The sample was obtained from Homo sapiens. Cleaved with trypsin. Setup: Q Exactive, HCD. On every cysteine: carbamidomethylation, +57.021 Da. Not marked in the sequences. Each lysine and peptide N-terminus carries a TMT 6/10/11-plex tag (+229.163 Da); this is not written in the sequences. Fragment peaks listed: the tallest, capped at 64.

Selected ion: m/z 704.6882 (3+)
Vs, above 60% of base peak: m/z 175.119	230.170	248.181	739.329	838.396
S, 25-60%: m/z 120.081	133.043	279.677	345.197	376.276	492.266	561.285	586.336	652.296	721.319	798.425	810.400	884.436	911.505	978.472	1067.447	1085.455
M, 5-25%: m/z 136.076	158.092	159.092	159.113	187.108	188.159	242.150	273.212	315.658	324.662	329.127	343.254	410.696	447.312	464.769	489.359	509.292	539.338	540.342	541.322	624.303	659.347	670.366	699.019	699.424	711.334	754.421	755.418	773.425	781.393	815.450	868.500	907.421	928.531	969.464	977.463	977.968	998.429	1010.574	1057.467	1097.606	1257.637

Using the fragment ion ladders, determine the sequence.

Given a precursor m/z of 704.6882 and a charge of 3+, the neutral mass equals 2111.043 Da.

The y ions, taken from the C-terminus, build up from water plus a proton (19.018):
y1 175.119: +156.101 = R
y(n) 815.450: +640.331 = an unassigned stretch
y(n) 928.531: +113.081 = L/I
Spacing between the final y ion and MH+: 1183.52 = an unassigned stretch

Reading from the N-terminal end, the b series starts at a proton (1.007):
b1 345.197: +344.190 = D with the terminal +229.16
b2 492.266: +147.069 = F
b3 652.296: +160.030 = C(+57.02)
b4 739.329: +87.033 = S
b5 838.396: +99.067 = V
b6 998.429: +160.033 = C(+57.02)
b7 1085.455: +87.026 = S

Across the two ladders, b 1085.455 to the complement of y 928.531: 99.07 = V

That gives DFCSVCSVL<640.331>R; these steps do not settle the rest. L is written for L/I.

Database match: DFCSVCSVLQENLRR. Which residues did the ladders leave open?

Gap 640.331 -> QENLR (640.329)
Peptide mass: 2111.045 Da (calculated).

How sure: 0.99
Peak labels: {"y(1)": 175.119, "y(4)++": 279.677, "y(6)": 815.450, "y(7)": 928.531, "y(7)++": 464.769, "y(14)++": 884.436, "b(1)": 345.197, "b(2)": 492.266, "b(3)": 652.296, "b(4)": 739.329, "b(5)": 838.396, "b(6)": 998.429, "b(7)": 1085.455, "y(1)-NH3": 158.092, "y(4)-NH3": 541.322, "y(5)-NH3": 670.366, "y(6)-NH3": 798.425, "y(7)-NH3": 911.505, "y(8)-NH3": 1010.574, "y(9)-NH3": 1097.606, "y(10)-NH3": 1257.637, "b(4)-H2O": 721.319, "b(7)-H2O": 1067.447, "a(3)": 624.303, "a(4)": 711.334, "a(5)": 810.400, "a(7)": 1057.467, "precursor-NH3+++": 699.019, "int SV-CO": 159.113, "int SV": 187.108, "int LQ": 242.150, "imm F": 120.081, "imm C(cam)": 133.043, "intact tag": 230.170}